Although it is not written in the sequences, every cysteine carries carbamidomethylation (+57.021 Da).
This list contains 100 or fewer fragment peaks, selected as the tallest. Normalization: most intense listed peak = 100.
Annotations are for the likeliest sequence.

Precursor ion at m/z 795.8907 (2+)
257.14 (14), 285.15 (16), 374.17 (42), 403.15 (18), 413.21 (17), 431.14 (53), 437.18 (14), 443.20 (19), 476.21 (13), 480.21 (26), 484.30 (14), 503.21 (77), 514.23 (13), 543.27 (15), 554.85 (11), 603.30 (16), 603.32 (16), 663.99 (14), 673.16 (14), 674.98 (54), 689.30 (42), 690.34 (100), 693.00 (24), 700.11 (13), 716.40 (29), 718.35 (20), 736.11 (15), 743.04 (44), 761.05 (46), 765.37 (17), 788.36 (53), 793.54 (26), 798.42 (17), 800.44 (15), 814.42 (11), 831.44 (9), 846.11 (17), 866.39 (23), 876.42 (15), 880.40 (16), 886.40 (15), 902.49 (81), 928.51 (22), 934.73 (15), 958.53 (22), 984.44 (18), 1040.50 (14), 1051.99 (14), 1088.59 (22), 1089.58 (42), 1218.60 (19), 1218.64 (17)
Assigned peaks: 690.34 -> y6, 902.49 -> y8 +VI, 1088.59 -> y9 +W, 718.35 -> y12^2 +AFE, 374.17 -> b3 +[Delta:H(2)C(2)]-EAF, 503.21 -> b4 +E, 689.30 -> b5 +W, 788.36 -> b6 +V
Shortlist:
- [Delta:H(2)C(2)]-EAFEWVIGEIESR, 0.90
Calculated monoisotopic mass: 1589.7726 Da; Error: -3.6 ppm; Intensity explained: 33%

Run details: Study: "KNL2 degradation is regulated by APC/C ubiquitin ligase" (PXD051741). Sample species: Arabidopsis thaliana. The sample: extract: IgG bead affinity purification, in-gel tryptic digest. Peptides were produced with trypsin as the protease. The peptides were measured on maXis.